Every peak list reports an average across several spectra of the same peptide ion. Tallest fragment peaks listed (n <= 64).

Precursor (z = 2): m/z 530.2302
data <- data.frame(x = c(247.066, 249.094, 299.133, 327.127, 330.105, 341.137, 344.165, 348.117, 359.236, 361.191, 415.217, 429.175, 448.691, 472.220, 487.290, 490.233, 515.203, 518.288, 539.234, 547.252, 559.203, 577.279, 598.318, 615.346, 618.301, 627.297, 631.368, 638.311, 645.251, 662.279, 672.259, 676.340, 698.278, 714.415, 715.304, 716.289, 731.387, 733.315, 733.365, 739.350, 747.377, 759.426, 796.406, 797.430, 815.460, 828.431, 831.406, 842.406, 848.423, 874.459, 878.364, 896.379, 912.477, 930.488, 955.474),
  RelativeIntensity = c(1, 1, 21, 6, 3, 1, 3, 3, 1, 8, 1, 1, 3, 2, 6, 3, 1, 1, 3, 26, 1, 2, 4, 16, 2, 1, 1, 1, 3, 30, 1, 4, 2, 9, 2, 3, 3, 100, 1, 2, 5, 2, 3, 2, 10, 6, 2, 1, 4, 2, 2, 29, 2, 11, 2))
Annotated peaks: 361.191 (y(2)+), 490.233 (y(3)+), 547.252 (y(4)+), 662.279 (y(5)+), 733.315 (y(6)+), 896.379 (y(7)+), 448.691 (y(7)++), 327.127 (b(2)+), 344.165 (y(2)-NH3+), 472.220 (y(3)-H2O+), 645.251 (y(5)-NH3+), 715.304 (y(6)-H2O+), 716.289 (y(6)-NH3+), 878.364 (y(7)-H2O+), 299.133 (a(2)+)
Proposed peptides:
1. YYADGEWR [99%]
Monoisotopic mass: 1058.4458 Da
Intensity explained: 65%
Source protein: NADP-dependent glyceraldehyde-3-phosphate dehydrogenase (GPN1, Q43272)
Position in protein: 20-27
Order not shown by the fragments: W7-R8

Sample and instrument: Material from Zea mays was analysed. The technique used to fragment the peptides was CID.